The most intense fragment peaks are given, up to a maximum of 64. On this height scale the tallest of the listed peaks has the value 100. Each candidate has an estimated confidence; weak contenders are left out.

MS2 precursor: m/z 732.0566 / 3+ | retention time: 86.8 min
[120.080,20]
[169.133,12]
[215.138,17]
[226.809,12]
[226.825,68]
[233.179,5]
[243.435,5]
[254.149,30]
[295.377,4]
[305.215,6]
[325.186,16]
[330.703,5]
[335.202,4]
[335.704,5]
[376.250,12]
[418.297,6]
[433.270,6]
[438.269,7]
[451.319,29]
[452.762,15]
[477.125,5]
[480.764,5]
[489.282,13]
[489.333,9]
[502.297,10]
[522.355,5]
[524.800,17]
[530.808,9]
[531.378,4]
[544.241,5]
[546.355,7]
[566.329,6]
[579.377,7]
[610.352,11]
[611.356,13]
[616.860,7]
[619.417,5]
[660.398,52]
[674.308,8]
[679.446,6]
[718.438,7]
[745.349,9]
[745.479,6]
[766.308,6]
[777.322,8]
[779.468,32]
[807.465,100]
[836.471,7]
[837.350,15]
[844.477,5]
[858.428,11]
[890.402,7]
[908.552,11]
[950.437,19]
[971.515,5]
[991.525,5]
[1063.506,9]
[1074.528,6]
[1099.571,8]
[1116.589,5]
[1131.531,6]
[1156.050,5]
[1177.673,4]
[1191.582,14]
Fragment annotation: no ion series assigned
Top candidate: no confident match
Precursor neutral mass: 2193.148 Da

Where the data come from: Digestion enzyme: trypsin. Mass spectrometer: Orbitrap Fusion Lumos.